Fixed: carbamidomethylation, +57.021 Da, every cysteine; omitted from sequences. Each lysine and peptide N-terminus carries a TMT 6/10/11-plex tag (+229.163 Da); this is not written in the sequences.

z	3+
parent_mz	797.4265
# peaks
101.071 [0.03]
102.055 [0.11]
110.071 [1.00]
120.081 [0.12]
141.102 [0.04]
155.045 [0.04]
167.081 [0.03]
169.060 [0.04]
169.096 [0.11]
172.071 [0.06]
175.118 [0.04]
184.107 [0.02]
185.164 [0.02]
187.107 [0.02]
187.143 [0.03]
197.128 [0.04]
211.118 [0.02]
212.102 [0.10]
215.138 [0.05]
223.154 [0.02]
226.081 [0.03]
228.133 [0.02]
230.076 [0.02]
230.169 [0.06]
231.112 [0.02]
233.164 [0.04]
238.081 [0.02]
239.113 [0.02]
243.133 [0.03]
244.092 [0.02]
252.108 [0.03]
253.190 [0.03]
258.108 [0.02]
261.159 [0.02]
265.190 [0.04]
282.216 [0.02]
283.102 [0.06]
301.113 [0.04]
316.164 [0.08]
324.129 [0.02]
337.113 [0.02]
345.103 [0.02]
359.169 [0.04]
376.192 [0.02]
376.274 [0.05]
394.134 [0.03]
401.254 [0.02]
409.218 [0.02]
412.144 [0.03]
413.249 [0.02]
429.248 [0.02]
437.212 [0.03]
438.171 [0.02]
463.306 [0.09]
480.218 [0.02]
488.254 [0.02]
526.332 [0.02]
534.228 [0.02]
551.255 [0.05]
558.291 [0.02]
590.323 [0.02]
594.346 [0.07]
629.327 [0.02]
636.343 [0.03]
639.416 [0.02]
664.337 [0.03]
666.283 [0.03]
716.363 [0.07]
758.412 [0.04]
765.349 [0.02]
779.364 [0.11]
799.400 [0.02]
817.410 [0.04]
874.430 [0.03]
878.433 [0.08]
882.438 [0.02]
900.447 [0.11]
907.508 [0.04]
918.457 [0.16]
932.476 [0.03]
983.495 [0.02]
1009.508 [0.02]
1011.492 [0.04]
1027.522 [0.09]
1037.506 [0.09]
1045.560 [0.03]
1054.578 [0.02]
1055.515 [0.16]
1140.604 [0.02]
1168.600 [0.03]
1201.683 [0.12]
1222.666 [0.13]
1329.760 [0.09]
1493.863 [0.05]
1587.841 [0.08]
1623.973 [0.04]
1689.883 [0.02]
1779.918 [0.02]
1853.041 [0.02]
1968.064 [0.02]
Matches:
1. EELDTTHIPAFLEAMSK (99%)
Modified residues: only the fixed ones
Calculated mass: 2389.2605 Da
Mass error: -1.2 ppm
Matched intensity: 57%
Protein match: Glutathione transferase (NEMVEDRAFT_v1g113255, A7SCI4)
Position in protein: 124-140
Taxon: Nematostella vectensis
Measured neutral mass: 2389.258 Da
Labelled peaks:
102.055 immonium E
110.071 immonium H
120.081 immonium F
141.102 internal PA-CO
169.096 internal PA
211.118 internal TH-CO
215.138 internal EL-CO
223.154 y2-H2O++
230.169 cleaved tag
233.164 internal FL-CO
239.113 internal TH
243.133 internal EL
261.159 internal FL
316.164 internal PAF
376.274 y1+
429.248 internal IPAF
463.306 y2+
488.254 b2+
558.291 internal PAFLE
594.346 y3+
629.327 internal PAFLEA
716.363 b4+
799.400 b5-H2O+
817.410 b5+
900.447 b6-H2O+
907.508 y6+
918.457 b6+
1027.522 a7+
1037.506 b7-H2O+
1054.578 y7+
1055.515 b7+
1140.604 a8+
1168.600 b8+
1222.666 y9+

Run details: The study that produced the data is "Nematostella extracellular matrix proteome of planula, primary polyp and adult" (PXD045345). Source organism: Nematostella vectensis. Proteolytic enzyme: trypsin. Mass spectrometer used: Q Exactive.